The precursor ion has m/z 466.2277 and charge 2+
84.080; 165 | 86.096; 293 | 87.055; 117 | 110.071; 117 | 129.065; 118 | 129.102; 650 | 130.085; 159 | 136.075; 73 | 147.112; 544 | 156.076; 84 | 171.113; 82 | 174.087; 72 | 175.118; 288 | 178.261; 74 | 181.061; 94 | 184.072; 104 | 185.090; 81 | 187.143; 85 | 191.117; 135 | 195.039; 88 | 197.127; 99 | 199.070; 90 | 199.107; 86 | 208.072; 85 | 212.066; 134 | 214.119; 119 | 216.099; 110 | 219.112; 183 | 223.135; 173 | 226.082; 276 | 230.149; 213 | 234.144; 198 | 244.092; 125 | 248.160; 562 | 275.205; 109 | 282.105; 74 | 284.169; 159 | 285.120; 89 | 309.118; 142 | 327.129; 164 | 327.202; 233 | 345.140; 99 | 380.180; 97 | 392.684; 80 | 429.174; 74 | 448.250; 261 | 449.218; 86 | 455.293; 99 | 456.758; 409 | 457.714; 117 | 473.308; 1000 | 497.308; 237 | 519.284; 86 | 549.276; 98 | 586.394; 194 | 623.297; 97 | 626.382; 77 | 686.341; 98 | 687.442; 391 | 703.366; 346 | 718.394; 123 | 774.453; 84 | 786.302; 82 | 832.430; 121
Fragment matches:
147.112,y1
234.144,y2
519.284,y5
703.366,y7
129.102,y1-H2O
130.085,y1-NH3
686.341,y7-NH3
212.066,b2-NH3
309.118,b3-NH3
87.055,a1
457.714,prec-NH3++
84.080,Imm-K-NH3
86.096,Imm-L/I
Top hit: NNPSIGDSK (prob. 98%)
Modified residues: none; Chemical formula: C37H62N12O16; Mass error: +0.2 ppm; Explained intensity: 27%; Bond coverage: 4 of 8; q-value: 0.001; Measured neutral mass: 930.441 Da

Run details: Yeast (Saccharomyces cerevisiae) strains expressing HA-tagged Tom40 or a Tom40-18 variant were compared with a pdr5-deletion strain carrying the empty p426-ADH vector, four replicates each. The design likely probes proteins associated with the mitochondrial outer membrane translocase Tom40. The sample: organism: Saccharomyces cerevisiae. Protease used: trypsin. Fragmentation: HCD.